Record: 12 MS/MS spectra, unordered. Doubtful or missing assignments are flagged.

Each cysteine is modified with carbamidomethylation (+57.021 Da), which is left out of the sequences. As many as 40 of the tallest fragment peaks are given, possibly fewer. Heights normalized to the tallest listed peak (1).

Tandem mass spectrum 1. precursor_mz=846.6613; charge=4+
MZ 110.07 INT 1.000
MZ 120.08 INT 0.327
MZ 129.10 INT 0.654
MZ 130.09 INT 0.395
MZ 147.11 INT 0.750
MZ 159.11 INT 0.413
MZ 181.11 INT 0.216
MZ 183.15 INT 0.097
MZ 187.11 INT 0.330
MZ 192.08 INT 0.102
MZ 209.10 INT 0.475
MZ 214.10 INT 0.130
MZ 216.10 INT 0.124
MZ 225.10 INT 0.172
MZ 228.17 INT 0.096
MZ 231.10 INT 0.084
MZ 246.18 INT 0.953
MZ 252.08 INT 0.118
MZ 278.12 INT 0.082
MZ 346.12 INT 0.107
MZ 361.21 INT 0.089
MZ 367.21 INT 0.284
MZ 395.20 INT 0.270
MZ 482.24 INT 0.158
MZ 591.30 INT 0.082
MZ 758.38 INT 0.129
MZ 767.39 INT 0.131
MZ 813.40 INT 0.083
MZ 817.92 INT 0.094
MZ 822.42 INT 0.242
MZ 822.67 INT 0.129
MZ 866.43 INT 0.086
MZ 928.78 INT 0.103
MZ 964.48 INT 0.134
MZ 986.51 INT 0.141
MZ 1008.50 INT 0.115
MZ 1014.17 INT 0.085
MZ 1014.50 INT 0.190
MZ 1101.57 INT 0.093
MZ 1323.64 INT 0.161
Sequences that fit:
  SVAHSQT[Phospho]EAGSLIAERPRPESNPQAVTEDVK | 0.30
  SVAHSQTEAGS[Phospho]LIAERPRPESNPQAVTEDVK | 0.25
  SVAHSQTEAGSLIAERPRPES[Phospho]NPQAVTEDVK | 0.25
  SVAHS[Phospho]QTEAGSLIAERPRPESNPQAVTEDVK | 0.05
Positional isomers that this scan does not fully resolve.
Peak annotations for the first candidate:
mz,ion
110.07,immonium H
129.10,y1-H2O
130.09,y1-NH3
147.11,y1
159.11,a2
181.11,y3(2+)
187.11,b2
209.10,internal-AH
216.10,internal-SQ
225.10,internal-HS
228.17,y2-H2O
231.10,internal-TE
246.18,y2
346.12,internal-TED
361.21,y3
367.21,a4
395.20,b4
482.24,b5
591.30,y5
986.51,y9

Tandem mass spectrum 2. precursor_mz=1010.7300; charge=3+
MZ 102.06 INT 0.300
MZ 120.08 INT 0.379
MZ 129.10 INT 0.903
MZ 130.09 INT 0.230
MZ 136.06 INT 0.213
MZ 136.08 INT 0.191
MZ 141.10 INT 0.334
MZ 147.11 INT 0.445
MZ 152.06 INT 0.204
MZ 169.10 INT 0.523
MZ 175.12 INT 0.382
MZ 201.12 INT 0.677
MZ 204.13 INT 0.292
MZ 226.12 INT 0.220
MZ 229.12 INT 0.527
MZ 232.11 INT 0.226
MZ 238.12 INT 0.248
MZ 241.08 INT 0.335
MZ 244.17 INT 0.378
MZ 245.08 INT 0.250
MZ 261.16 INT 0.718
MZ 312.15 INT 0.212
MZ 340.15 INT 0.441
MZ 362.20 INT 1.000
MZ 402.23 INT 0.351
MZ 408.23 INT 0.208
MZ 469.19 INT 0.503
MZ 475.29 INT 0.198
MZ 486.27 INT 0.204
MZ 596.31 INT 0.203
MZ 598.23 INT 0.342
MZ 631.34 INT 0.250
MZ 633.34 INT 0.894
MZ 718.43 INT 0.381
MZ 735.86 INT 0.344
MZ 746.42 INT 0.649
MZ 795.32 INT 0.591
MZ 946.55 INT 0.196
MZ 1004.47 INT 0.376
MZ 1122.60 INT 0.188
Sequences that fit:
  VETFRIPTNEDS[Phospho]DDDEDENS[Phospho]SITGGK | 0.30
  VETFRIPT[Phospho]NEDSDDDEDENS[Phospho]SITGGK | 0.20
  VETFRIPTNEDS[Phospho]DDDEDENSS[Phospho]ITGGK | 0.15
  VETFRIPT[Phospho]NEDSDDDEDENSS[Phospho]ITGGK | 0.10
Positional isomers that this scan does not fully resolve.
Peak annotations for the first candidate:
mz,ion
102.06,immonium E
120.08,immonium F
129.10,y1-H2O
130.09,y1-NH3
147.11,y1
201.12,a2
204.13,y2
229.12,b2
245.08,internal-ED
261.16,y3
312.15,b3-H2O
362.20,y4
475.29,y5
631.34,y7-H3PO4
633.34,b5
718.43,a6
746.42,b6

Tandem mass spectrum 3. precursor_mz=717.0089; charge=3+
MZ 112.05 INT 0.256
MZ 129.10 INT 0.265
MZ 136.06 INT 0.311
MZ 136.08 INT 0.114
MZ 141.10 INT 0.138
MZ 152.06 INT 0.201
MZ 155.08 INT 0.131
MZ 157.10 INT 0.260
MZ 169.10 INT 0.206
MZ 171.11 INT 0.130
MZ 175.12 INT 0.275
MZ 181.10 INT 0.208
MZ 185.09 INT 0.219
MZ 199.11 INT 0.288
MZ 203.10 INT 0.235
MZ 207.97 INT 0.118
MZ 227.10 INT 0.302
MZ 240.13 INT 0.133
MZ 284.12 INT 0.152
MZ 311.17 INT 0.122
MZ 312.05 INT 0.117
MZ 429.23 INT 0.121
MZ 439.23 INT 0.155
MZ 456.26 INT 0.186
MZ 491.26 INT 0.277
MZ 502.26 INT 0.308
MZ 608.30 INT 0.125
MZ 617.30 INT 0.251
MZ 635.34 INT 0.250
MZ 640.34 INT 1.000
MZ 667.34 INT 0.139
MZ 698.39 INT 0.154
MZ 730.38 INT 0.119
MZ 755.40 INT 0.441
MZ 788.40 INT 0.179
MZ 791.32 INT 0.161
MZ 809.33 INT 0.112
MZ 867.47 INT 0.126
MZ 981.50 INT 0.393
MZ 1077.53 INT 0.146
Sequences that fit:
  RAT[Phospho]QQGSPTSTSGAVPSPPSR | 0.45
  RATQQGS[Phospho]PTSTSGAVPSPPSR | 0.40
Positional isomers that this scan does not fully resolve.
Peak annotations for the first candidate:
mz,ion
175.12,y1
456.26,y4
640.34,y6
791.32,b7-H2O
809.33,b7
867.47,y9

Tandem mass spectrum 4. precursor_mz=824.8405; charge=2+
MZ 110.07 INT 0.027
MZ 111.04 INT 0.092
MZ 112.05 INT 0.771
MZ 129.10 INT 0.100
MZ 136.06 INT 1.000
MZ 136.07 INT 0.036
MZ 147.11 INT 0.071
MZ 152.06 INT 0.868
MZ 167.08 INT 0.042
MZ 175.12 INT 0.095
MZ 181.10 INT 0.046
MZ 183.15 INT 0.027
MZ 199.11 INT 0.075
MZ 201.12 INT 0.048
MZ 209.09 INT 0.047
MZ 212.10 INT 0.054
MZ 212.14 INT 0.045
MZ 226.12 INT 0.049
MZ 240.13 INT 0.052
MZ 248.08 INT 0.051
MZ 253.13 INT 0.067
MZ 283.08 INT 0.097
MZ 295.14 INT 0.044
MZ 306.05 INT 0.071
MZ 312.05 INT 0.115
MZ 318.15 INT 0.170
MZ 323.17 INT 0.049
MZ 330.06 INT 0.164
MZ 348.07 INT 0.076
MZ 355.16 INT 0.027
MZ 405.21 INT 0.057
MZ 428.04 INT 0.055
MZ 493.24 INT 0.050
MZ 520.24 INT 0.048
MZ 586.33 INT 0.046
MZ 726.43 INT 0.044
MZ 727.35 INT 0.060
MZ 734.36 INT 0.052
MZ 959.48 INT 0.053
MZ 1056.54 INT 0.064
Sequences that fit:
  VESGIS[Phospho]M[Oxidation]DTLDSNGK | 0.65
  VES[Phospho]GISM[Oxidation]DTLDSNGK | 0.25
Positional isomers that this scan does not fully resolve.
Peak annotations for the first candidate:
mz,ion
129.10,y1-H2O
147.11,y1
201.12,a2
355.16,b4-H2O
405.21,y4
520.24,y5
734.36,y7

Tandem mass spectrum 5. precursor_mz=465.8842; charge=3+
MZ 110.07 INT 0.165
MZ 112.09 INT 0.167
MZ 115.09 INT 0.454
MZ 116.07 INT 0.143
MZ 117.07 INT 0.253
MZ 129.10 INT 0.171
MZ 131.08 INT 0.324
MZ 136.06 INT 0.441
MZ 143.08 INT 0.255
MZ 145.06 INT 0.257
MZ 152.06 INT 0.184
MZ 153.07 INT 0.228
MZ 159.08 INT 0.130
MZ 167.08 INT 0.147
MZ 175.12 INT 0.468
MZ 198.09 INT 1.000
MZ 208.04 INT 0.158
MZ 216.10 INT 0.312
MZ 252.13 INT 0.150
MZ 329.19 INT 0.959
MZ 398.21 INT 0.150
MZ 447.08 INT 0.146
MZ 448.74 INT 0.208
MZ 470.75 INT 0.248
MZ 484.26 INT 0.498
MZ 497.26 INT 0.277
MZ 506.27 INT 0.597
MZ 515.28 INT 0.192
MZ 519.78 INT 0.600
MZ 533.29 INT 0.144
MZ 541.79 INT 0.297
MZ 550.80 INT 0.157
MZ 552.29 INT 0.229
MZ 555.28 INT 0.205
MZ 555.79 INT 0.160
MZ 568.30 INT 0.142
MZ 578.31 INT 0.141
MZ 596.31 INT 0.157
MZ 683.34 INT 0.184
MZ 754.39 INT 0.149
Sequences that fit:
  GSAAATSRPTS[Phospho]PGR | 0.95
Peak annotations:
mz,ion
112.09,immonium R-NH3
115.09,internal-AA-CO
117.07,a2
131.08,internal-SA-CO
143.08,internal-AA
145.06,b2
159.08,internal-SA
175.12,y1
198.09,b3-H2O
216.10,b3
329.19,y3
398.21,y4-H3PO4
470.75,y9-H3PO4(2+)
506.27,y10-H3PO4(2+)
541.79,y11-H3PO4(2+)
596.31,y6-H3PO4

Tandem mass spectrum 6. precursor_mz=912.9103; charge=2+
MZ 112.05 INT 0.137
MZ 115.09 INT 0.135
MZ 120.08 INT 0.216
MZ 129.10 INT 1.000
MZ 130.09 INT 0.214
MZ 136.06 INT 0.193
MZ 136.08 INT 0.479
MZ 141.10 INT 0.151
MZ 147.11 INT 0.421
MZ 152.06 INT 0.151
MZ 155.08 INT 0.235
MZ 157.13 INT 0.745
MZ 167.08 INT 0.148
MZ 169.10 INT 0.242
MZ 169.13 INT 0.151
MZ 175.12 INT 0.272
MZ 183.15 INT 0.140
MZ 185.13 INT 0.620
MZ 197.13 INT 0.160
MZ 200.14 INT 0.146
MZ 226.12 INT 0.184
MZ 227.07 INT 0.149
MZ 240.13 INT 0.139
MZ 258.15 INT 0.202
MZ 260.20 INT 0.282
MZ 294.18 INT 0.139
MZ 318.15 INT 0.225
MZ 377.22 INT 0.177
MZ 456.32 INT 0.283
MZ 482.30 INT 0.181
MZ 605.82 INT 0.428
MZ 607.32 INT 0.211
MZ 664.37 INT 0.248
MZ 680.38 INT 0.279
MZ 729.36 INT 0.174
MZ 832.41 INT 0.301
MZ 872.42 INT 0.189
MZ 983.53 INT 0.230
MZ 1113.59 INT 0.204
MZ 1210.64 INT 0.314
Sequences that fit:
  S[Phospho]MTNTPPALGAGGMVNAR | 0.40
  SMTNT[Phospho]PPALGAGGMVNAR | 0.15
Positional isomers that this scan does not fully resolve.
Peak annotations for the first candidate:
mz,ion
175.12,y1
605.82,y13(2+)
832.41,y9
1113.59,y12
1210.64,y13

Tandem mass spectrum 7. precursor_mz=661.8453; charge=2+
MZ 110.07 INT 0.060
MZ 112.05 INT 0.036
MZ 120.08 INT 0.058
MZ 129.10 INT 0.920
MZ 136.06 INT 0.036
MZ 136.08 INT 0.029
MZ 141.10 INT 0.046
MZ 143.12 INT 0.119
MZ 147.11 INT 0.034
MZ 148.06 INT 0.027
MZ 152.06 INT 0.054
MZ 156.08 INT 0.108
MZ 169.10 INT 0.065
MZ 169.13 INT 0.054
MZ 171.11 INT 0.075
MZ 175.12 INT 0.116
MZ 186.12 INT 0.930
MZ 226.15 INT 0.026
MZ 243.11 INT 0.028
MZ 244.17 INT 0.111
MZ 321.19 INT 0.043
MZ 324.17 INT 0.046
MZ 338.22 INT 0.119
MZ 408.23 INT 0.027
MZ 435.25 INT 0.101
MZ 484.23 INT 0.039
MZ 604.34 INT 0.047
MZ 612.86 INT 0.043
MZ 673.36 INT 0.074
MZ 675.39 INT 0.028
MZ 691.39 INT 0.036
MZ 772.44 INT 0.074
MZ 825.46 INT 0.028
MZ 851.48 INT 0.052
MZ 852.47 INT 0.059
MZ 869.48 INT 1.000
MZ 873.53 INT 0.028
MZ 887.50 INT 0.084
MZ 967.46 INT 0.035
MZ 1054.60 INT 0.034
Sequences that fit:
  GLGKPVS[Phospho]TTNLR | 0.90
Peak annotations:
mz,ion
143.12,a2
171.11,b2
175.12,y1
338.22,b4-H2O
435.25,y8-H3PO4(2+)
484.23,y8(2+)
604.34,y5
612.86,precursor-H3PO4(2+)
673.36,y6-H3PO4
772.44,y7-H3PO4
869.48,y8-H3PO4
967.46,y8
1054.60,y10-H3PO4

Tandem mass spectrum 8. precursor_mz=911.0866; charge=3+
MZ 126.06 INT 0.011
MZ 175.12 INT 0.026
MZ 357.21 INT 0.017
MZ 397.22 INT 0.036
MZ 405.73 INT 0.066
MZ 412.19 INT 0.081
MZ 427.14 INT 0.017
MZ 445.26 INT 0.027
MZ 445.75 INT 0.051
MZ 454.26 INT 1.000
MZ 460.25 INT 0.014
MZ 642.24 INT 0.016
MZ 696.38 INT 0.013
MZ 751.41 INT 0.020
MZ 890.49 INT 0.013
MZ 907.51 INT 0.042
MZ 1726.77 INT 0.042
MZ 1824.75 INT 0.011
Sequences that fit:
  DRAS[Phospho]PTSSGPQVSPFDDPPPRPTSR | 0.75
  DRASPTSSGPQVS[Phospho]PFDDPPPRPTSR | 0.10
Positional isomers that this scan does not fully resolve.
Peak annotations for the first candidate:
mz,ion
175.12,y1
357.21,y6(2+)
397.22,y7-NH3(2+)
405.73,y7(2+)
412.19,b4-H3PO4
445.26,y8-H2O(2+)
445.75,y8-NH3(2+)
454.26,y8(2+)
460.25,y4
696.38,y6-NH3
890.49,y8-NH3
907.51,y8
1726.77,b17-H3PO4
1824.75,b17

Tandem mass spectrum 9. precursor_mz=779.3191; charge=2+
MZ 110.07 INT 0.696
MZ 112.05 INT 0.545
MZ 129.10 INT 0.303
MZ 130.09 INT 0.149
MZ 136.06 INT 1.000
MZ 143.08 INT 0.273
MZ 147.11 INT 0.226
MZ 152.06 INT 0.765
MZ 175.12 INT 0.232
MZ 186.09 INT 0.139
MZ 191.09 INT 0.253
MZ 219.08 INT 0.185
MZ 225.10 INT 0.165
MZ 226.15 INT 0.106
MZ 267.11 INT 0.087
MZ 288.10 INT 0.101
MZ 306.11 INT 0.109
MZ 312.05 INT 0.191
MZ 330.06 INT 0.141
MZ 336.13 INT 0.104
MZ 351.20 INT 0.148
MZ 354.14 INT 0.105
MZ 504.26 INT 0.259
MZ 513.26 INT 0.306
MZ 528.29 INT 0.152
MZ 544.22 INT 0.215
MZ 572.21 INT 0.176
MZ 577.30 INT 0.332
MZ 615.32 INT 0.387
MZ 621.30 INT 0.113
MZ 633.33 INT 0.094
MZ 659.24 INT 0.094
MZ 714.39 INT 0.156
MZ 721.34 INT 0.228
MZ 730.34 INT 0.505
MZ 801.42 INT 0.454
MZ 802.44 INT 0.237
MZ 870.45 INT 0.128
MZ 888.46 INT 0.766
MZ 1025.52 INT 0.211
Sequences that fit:
  SMSEHSSVSGGGLS[Phospho]R | 0.90
  SMSEHSSVS[Phospho]GGGLSR | 0.05
Positional isomers that this scan does not fully resolve.
Peak annotations for the first candidate:
mz,ion
110.07,immonium H
175.12,y1
191.09,a2
219.08,b2
225.10,internal-HS
267.11,internal-EH
288.10,b3-H2O
306.11,b3
336.13,internal-SEH-H2O
354.14,internal-SEH
513.26,y11-H3PO4(2+)
528.29,y6-H3PO4
544.22,a5
572.21,b5
615.32,y7-H3PO4
621.30,y13-H3PO4(2+)
659.24,b6
714.39,y8-H3PO4
730.34,precursor-H3PO4(2+)
801.42,y9-H3PO4
888.46,y10-H3PO4
1025.52,y11-H3PO4

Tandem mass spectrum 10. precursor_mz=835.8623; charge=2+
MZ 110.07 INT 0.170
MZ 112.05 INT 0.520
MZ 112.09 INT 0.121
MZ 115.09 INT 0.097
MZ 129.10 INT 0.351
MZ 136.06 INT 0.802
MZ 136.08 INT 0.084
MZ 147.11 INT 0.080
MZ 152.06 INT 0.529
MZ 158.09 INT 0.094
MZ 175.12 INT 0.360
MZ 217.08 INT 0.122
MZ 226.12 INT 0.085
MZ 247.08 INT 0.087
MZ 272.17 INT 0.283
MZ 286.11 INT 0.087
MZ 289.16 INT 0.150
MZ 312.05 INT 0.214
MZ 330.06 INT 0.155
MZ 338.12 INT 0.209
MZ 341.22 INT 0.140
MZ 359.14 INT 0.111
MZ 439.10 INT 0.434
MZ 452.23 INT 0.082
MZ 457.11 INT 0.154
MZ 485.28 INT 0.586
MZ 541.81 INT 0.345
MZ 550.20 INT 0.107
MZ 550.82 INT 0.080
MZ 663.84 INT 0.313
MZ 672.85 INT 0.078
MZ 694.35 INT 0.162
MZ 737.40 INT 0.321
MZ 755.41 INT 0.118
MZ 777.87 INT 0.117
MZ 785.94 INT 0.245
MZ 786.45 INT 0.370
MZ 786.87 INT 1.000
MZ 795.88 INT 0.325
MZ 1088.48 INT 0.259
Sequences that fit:
  MDEDSTGRLT[Phospho]PVGGR | 0.60
  MDEDS[Phospho]TGRLTPVGGR | 0.20
  MDEDST[Phospho]GRLTPVGGR | 0.05
Positional isomers that this scan does not fully resolve.
Peak annotations for the first candidate:
mz,ion
112.09,immonium R-NH3
158.09,y1-NH3
175.12,y1
247.08,b2
289.16,y3
485.28,y5
541.81,y11-H3PO4(2+)
663.84,y13-H3PO4(2+)
786.87,precursor-H3PO4(2+)
1088.48,b10-H3PO4

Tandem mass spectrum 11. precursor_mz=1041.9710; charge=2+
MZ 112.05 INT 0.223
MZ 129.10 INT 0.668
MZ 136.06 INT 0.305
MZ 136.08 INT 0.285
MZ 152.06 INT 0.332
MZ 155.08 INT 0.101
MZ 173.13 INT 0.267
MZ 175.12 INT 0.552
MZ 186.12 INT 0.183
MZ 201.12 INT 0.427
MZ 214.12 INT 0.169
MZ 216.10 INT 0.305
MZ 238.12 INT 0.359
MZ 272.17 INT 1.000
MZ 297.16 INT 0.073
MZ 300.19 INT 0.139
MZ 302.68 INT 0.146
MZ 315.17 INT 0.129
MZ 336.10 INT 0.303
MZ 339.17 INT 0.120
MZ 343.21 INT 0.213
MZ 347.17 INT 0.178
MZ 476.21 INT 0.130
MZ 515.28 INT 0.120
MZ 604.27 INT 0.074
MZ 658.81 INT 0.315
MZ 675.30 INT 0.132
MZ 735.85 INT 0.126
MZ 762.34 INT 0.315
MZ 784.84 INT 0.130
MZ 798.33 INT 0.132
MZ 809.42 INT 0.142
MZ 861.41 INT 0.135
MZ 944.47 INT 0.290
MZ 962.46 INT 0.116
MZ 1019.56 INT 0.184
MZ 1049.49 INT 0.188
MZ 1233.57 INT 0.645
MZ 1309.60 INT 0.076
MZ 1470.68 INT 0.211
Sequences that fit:
  SLVNTPGT[Phospho]PSSTVSAQEGDR | 0.99
Peak annotations:
mz,ion
155.08,internal-PG
173.13,a2
175.12,y1
186.12,internal-VN-CO
201.12,b2
214.12,internal-VN
216.10,internal-NT
297.16,internal-VNT-H2O
300.19,b3
315.17,internal-VNT
336.10,internal-PGT[Phospho]
347.17,y3
476.21,y4
515.28,b5
604.27,y5
658.81,y13-H3PO4(2+)
675.30,y6
735.85,y15-H3PO4(2+)
762.34,y7
784.84,y15(2+)
861.41,y8
962.46,y9
1049.49,y10
1233.57,y12
1470.68,y15-H3PO4

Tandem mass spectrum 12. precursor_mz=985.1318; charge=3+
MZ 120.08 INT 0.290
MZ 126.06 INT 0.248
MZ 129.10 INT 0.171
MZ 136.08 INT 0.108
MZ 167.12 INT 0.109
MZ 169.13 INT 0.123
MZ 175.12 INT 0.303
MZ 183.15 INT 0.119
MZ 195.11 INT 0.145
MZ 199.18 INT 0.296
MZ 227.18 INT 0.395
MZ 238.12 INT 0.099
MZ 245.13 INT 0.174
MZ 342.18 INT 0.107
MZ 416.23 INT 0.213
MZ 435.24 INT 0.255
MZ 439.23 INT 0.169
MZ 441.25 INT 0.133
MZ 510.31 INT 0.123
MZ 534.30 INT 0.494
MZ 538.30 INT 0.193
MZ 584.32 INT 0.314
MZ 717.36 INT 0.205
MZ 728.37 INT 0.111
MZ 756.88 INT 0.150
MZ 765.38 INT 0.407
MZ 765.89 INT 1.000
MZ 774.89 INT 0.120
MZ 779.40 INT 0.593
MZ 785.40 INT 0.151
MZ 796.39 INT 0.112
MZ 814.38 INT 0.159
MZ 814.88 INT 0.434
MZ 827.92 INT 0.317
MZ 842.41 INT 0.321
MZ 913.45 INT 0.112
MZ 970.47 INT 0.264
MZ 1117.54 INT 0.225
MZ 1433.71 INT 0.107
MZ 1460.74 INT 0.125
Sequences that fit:
  APS[Phospho]PAPGEGTGTPVPPPFVFGAGGGSPAPSGR | 0.60
  APSPAPGEGTGT[Phospho]PVPPPFVFGAGGGSPAPSGR | 0.25
  APSPAPGEGT[Phospho]GTPVPPPFVFGAGGGSPAPSGR | 0.05
Positional isomers that this scan does not fully resolve.
Peak annotations for the first candidate:
mz,ion
120.08,immonium F
175.12,y1
238.12,b3-H3PO4
342.18,internal-PPF
416.23,y4
439.23,internal-PPPF
441.25,internal-PPFV
538.30,internal-PPPFV
584.32,y6
728.37,y8
779.40,y17(2+)
785.40,y9
827.92,y18(2+)
842.41,y10
913.45,y11
970.47,y12
1117.54,y13
1460.74,y16

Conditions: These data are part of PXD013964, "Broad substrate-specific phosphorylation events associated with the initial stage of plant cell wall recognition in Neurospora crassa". The sample is from Neurospora crassa. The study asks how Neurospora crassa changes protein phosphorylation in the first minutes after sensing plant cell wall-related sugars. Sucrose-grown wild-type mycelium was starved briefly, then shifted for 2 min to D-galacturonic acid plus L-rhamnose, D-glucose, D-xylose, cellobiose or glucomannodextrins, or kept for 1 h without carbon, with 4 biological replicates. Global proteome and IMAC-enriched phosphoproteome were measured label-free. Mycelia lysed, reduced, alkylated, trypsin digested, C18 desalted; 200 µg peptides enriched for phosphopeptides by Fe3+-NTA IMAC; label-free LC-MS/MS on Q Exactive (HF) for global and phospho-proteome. Proteolysis was carried out with trypsin.